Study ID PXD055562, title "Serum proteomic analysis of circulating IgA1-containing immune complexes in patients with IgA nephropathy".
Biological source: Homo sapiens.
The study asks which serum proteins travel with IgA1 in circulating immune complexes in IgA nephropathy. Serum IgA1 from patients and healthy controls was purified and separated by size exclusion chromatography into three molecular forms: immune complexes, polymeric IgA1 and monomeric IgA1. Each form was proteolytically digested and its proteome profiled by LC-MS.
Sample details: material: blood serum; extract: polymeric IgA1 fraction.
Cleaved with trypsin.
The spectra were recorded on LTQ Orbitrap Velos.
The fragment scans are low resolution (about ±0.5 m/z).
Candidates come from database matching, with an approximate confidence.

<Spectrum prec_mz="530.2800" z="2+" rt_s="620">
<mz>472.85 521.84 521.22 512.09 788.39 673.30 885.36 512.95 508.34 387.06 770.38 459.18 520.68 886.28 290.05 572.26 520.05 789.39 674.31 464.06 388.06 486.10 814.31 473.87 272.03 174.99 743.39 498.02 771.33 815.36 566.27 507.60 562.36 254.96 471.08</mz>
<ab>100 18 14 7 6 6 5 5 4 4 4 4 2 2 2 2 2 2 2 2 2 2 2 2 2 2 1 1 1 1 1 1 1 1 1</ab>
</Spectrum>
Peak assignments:
- 387.06: y3 +DPR
- 459.18: b4
- 572.26: b5 +L
- 673.30: b6 +T
- 788.39: b7 +D
- 885.36: b8 +P
- 770.38: b7-H2O
- 521.22: precursor-H2O²⁺
- 674.31: b6 13C
- 771.33: b7-H2O 13C
- 789.39: b7 13C
- 886.28: b8 13C
Putative peptide: LCELLTDPR
Probability correct: 0.95
Mods: none
Calculated mass: 1058.5430 Da
Mass error: +2.3 ppm
Matched intensity: 24%